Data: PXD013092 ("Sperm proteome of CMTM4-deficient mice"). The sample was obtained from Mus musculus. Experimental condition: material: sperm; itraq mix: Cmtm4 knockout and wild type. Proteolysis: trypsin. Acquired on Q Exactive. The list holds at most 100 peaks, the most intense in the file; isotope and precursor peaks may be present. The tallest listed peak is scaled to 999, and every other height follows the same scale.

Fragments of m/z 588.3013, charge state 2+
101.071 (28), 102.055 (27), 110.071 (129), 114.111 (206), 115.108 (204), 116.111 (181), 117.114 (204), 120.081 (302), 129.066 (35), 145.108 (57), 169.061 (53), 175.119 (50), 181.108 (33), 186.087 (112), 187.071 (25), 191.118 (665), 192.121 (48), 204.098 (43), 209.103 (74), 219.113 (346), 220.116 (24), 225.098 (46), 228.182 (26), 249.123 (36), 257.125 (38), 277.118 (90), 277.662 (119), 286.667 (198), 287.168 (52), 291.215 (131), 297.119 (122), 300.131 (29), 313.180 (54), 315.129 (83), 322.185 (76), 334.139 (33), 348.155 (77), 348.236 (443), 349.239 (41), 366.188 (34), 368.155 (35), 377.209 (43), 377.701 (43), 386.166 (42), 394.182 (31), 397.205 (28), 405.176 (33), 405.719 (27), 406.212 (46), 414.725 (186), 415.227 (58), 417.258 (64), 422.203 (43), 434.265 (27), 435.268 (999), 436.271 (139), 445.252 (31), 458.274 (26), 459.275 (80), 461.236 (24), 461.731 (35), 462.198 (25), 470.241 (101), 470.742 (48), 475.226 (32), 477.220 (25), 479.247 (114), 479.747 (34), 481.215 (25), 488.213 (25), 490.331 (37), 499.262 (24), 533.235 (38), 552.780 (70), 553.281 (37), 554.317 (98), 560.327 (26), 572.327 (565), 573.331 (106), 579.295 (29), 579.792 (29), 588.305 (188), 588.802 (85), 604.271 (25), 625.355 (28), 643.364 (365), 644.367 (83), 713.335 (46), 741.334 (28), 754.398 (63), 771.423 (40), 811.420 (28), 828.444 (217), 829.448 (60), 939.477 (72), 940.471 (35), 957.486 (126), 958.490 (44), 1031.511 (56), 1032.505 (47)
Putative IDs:
1. AFEGQAHSGK[iTRAQ4plex] [0.99]
PTMs: an iTRAQ 4-plex tag on K10
Formula: C48[13C]3H78N15[15N]O16
Theoretical neutral mass: 1174.5853 Da
Precursor error: +2.4 ppm
Share of listed intensity explained: 84%
Bond coverage: 9 of 9
From protein: Solute carrier family 2, facilitated glucose transporter member 3 (Slc2a3, P32037)
Protein positions: 464-473
Taxon: Mus musculus
Fragment ions:
101.071 → Q immonium
102.055 → E immonium
110.071 → H immonium
114.111 → tag reporter
115.108 → tag reporter
116.111 → tag reporter
117.114 → tag reporter
120.081 → F immonium
145.108 → intact tag
169.061 → internal-EG-H2O
181.108 → internal-AH-CO
186.087 → internal-GQ
187.071 → internal-EG
191.118 → a2
192.121 → a2 M+1
209.103 → internal-AH
219.113 → b2
220.116 → b2 M+1
225.098 → internal-HS
249.123 → internal-FE-CO
257.125 → internal-GQA
277.118 → internal-FE
291.215 → y1
297.119 → internal-EGQ-H2O
313.180 → y5-H2O++
315.129 → internal-EGQ
322.185 → y5++
334.139 → internal-FEG
348.155 → b3
348.236 → y2
349.239 → y2 M+1
377.209 → y6-H2O++
377.701 → y6-NH3++
386.166 → internal-EGQA
394.182 → internal-GQAH
405.176 → b4
405.719 → y7-H2O++
406.212 → y7-NH3++
414.725 → y7++
415.227 → y7++ M+1
417.258 → y3-H2O
435.268 → y3
436.271 → y3 M+1
462.198 → internal-FEGQ
470.241 → y8-H2O++
470.742 → y8-H2O++ M+1
479.247 → y8++
479.747 → y8++ M+1
533.235 → b5
552.780 → y9++
553.281 → y9++ M+1
554.317 → y4-H2O
572.327 → y4
573.331 → y4 M+1
579.295 → precursor-H2O++
579.792 → precursor-H2O++ M+1
604.271 → b6
625.355 → y5-H2O
643.364 → y5
644.367 → y5 M+1
713.335 → a7
741.334 → b7
754.398 → y6-NH3
771.423 → y6
811.420 → y7-NH3
828.444 → y7
829.448 → y7 M+1
939.477 → y8-H2O
957.486 → y8
958.490 → y8 M+1